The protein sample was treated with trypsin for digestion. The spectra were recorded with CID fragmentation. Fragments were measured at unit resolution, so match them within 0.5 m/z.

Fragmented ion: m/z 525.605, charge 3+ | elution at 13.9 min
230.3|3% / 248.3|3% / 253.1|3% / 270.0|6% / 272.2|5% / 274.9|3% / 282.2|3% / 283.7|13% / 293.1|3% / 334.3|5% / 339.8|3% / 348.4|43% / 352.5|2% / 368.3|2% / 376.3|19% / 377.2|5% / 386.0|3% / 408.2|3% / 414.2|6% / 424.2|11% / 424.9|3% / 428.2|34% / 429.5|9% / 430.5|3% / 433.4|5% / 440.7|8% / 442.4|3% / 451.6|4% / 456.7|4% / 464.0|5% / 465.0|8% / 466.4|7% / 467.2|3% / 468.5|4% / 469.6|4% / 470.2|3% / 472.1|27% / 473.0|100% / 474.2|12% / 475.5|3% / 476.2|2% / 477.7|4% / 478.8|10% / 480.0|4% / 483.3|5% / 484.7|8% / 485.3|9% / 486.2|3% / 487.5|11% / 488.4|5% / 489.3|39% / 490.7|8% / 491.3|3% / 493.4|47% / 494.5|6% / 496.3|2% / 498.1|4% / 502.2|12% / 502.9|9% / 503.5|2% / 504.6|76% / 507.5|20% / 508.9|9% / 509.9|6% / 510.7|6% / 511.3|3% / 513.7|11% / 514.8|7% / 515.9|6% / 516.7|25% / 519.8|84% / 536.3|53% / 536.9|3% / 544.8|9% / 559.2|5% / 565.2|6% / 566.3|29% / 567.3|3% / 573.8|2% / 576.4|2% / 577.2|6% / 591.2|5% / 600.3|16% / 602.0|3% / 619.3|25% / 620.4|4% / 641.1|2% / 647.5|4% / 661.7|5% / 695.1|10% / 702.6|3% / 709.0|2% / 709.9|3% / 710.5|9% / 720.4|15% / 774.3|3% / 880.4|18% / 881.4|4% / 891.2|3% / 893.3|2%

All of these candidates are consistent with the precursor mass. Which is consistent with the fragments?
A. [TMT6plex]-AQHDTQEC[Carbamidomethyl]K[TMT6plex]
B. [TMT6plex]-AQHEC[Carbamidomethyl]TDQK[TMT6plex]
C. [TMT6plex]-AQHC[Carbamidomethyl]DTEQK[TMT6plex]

The answer is B, [TMT6plex]-AQHEC[Carbamidomethyl]TDQK[TMT6plex].

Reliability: confident, 99%
Annotation: {"b3²⁺": 283.7, "b4²⁺": 348.4, "y1": 376.3, "y1 isotope": 377.2, "b5²⁺": 428.2, "b6²⁺": 478.8, "prec-H2O³⁺": 519.8, "b7²⁺": 536.3, "b3": 566.3, "b3 isotope": 567.3, "b8²⁺": 600.3, "y3": 619.3, "y3 isotope": 620.4, "y4": 720.4, "y5": 880.4, "y5 isotope": 881.4}